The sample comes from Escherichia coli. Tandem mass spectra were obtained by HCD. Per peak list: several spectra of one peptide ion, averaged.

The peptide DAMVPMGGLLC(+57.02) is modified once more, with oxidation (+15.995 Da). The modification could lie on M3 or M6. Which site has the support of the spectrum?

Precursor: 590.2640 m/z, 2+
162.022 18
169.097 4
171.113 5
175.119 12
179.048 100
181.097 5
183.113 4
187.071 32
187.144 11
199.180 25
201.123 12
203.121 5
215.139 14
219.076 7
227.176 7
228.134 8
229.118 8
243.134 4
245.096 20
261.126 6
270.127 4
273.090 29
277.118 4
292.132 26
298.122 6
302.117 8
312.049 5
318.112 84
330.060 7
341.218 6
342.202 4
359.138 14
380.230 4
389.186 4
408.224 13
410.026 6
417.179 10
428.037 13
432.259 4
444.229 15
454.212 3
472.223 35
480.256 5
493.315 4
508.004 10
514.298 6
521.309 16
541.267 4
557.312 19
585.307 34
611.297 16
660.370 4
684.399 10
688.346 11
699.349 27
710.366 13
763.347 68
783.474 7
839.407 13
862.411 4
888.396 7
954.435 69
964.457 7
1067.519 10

A fit to b3 at 318.112, b4 at 417.179 and y7 at 763.347 is obtained with M6 and not with M3. The modification is on M6: DAMVPM(+15.99)GGLLC(+57.02).

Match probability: 99%
Explained peaks: 179.048 y1, 187.071 b2, 228.134 int(GGL), 292.132 y2, 302.117 int(PM(+15.99)G), 318.112 b3, 341.218 int(GGLL), 359.138 int(PM(+15.99)GG), 389.186 a4, 417.179 b4, 444.229 y4-18, 472.223 int(PM(+15.99)GGL), 585.307 int(PM(+15.99)GGLL), 699.349 y7-64, 763.347 y7, 862.411 y8, 888.396 b9